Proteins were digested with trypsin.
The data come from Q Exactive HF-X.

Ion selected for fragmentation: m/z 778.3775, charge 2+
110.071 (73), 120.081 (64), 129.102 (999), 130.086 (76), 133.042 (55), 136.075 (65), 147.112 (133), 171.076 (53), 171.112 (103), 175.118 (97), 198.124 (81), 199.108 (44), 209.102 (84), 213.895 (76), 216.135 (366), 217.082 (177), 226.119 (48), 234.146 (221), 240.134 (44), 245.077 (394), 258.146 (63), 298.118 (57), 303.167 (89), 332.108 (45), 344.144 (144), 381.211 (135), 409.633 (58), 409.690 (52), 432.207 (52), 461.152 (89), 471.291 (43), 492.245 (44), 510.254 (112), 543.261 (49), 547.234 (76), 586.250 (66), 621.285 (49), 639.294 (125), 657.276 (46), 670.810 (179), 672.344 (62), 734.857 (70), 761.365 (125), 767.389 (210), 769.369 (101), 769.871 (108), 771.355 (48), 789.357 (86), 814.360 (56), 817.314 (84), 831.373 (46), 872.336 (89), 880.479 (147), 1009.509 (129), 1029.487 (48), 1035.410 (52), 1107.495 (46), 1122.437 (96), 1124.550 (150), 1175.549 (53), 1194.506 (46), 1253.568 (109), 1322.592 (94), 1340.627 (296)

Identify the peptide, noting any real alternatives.
SKSEDEIKEEFSK
Confidence: very high

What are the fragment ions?
ion	m/z
y1	147.11
y2	234.15
y3	381.21
y4	510.25
y5	639.29
y6	767.39
y7	880.48
y8	1009.51
y9	1124.55
y10	1253.57
y11	1340.63
y11^2	670.81
y12^2	734.86
b2	216.14
b3	303.17
b4	432.21
b5	547.23
b7	789.36
b10	1175.55
b11	1322.59
y1-H2O	129.10
y1-NH3	130.09
y4-H2O	492.25
y5-H2O	621.29
b2-H2O	198.12
b2-NH3	199.11
b7-H2O	771.36
b9-NH3	1029.49
a7	761.37
precursor-H2O^2	769.37
precursor-NH3^2	769.87
internal-SE	217.08
internal-KE-H2O	240.13
internal-ED	245.08
internal-KE	258.15
internal-SED	332.11
internal-SEDE	461.15
F immonium	120.08